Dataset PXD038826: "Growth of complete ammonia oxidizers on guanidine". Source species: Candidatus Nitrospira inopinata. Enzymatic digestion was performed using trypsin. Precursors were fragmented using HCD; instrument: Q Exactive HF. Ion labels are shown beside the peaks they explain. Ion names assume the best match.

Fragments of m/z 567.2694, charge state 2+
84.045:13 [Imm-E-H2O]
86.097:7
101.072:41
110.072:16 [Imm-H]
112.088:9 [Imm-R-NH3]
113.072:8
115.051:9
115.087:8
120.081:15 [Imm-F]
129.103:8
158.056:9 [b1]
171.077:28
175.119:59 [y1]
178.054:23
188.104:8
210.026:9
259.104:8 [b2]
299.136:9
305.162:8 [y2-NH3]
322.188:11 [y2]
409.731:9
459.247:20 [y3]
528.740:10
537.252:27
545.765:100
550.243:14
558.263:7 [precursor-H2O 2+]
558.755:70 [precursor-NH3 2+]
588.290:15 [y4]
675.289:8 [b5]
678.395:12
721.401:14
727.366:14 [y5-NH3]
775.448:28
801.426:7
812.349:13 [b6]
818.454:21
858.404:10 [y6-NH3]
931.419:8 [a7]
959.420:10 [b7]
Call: [Carbamyl]-NTMREHFR, 90%
Mods: carbamylation on the N-terminus | Formula: C46H72N18O14S | Calculated monoisotopic mass: 1132.5196 Da | Precursor mass error: +4.1 ppm | Backbone bonds with an ion: 6 of 7 | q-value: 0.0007 | Source protein: Proteasome subunit beta (prcB, A0A0S4KUX8) | Position in protein: 201-208 | Measured neutral mass: 1132.524 Da